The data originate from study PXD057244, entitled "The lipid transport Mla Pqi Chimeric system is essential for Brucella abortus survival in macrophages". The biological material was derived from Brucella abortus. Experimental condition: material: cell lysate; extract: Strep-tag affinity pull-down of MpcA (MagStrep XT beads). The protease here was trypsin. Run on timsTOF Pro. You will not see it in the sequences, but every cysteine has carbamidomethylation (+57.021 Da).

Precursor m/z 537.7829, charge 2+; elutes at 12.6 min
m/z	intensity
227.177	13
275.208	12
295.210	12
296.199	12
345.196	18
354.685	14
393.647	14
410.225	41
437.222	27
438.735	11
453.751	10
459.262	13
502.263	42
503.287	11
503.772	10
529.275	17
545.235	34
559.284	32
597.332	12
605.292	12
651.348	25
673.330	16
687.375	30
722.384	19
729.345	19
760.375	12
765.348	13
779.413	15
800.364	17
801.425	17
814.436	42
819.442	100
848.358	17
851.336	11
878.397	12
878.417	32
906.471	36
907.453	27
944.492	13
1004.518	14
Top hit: APSPANFDKK (near certain)
Formula: C48H75N13O15
Explained intensity: 44%
Bond coverage: 6 of 9
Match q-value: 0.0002
Observed mass: 1073.551 Da
Order not shown by the fragments: N6-D8
Labelled peaks: y2 275.208 | y7^2 410.225 | y9^2 502.263 | precursor-NH3^2 529.275 | int PANFD 545.235 | y5 651.348 | int PANFDK 673.330 | y6 722.384 | b8 800.364 | y7-H2O 801.425 | y7 819.442 | y8 906.471